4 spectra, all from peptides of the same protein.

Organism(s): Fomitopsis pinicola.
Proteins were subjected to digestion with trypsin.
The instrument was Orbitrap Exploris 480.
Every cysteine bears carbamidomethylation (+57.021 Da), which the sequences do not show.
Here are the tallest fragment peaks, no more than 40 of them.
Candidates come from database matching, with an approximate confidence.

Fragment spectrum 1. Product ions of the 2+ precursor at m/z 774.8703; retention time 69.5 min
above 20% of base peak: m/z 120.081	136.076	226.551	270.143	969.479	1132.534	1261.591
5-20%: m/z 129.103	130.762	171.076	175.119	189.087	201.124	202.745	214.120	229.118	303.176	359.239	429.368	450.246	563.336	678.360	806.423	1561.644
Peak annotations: 175.119 = y(1), 303.176 = y(2), 450.246 = y(3), 563.336 = y(4), 678.360 = y(5), 806.423 = y(6), 969.479 = y(7), 1132.534 = y(8), 1261.591 = y(9), 189.087 = b(2), 171.076 = b(2)-H2O, 270.143 = b(3)-H2O, 201.124 = TV internal, 229.118 = VE internal, 120.081 = immonium F, 136.076 = immonium Y
Putative IDs:
1. STVEYYQDIFQR | 0.99

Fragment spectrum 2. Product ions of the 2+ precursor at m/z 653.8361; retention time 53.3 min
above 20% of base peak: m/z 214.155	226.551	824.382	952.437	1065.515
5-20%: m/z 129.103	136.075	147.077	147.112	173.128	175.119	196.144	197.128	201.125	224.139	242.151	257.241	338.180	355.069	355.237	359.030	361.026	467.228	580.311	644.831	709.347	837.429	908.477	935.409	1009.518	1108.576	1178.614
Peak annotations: 175.119 = y(1), 338.180 = y(2), 467.228 = y(3), 580.311 = y(4), 709.347 = y(5), 824.382 = y(6), 952.437 = y(7), 1065.515 = y(8), 1178.614 = y(9), 242.151 = b(2), 355.237 = b(3), 935.409 = y(7)-NH3, 224.139 = b(2)-H2O, 214.155 = a(2), 644.831 = precursor-H2O^2+, 136.075 = immonium Y
Putative IDs:
1. QLLQDEIEYR | 0.99

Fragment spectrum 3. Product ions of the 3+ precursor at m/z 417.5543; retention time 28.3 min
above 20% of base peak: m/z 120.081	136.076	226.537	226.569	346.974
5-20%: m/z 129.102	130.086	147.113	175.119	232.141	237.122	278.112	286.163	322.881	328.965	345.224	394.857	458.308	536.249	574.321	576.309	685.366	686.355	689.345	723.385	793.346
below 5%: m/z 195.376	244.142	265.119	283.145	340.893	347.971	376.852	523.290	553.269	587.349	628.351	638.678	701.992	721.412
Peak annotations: 175.119 = y(1), 232.141 = y(2), 345.224 = y(3), 458.308 = y(4), 587.349 = y(5), 244.142 = b(2), 536.249 = b(4), 793.346 = b(6), 136.076 = immonium Y
Putative IDs:
1. SRYEQEILGR | 0.99

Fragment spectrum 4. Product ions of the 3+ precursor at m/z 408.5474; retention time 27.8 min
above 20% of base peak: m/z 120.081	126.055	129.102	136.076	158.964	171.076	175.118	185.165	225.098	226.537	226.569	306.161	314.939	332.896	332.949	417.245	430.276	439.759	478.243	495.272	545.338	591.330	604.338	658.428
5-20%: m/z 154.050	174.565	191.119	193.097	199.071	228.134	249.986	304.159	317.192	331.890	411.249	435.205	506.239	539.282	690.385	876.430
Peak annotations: 175.118 = y(1), 304.159 = y(2), 417.245 = y(3), 545.338 = y(4), 658.428 = y(5), 411.249 = y(6)^2+, 439.759 = y(7)^2+, 495.272 = y(8)-H2O^2+, 539.282 = y(9)-NH3^2+, 199.071 = b(2)-H2O, 136.076 = immonium Y
Putative IDs:
1. ESEGYIKLER | 0.99

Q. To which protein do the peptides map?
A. Fatty acid synthase subunit alpha (FOMPIDRAFT_96274, S8EEG1, Fomitopsis schrenkii).